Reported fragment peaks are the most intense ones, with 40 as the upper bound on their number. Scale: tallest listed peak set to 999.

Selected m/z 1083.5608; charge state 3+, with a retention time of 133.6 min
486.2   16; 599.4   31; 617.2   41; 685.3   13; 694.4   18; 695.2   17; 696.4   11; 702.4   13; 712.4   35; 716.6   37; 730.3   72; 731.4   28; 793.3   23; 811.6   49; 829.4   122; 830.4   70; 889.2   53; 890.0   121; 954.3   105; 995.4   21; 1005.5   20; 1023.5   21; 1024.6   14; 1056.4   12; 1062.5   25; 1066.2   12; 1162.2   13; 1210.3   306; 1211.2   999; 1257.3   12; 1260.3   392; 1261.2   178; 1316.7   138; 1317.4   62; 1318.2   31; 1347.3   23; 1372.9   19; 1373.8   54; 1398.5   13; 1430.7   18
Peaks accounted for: 1210.3: y21++; 1260.3: y22++; 1316.7: y23++; 617.2: b6+; 730.3: b7+; 829.4: b8+; 1347.3: b24++; 712.4: b7-H2O+; 731.4: b7+ M+1; 830.4: b8+ M+1
Plausible peptides:
- SSEEALIVPPDAVAVDC[Carbamidomethyl]K[TMT6plex]DPGDVVPVGQR, probability 0.90
Formula: C137[13C]4H231N36[15N]O48S; Calculated monoisotopic mass: 3247.6597 Da; Intensity explained: 38%; Bond coverage: 4 of 28; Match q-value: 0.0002; Protein match: Integral membrane protein 2B (Itm2b, O89051); Protein's organism: Mus musculus; Observed mass: 3247.661 Da; Stretches of unproven order: S1-L6, P9-V24, P25-R29

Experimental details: The sample comes from Mus musculus. Conditions of this sample: strain: C2C12; material: myoblast cells; treatment: APEX-galectin-1 proximity labeling; extract: streptavidin enrichment of biotinylated proteins. The protein sample was treated with trypsin for digestion. Fragmentation by CID; spectra measured on Orbitrap Fusion. Fragment masses are of low resolution, good to about 0.5 m/z.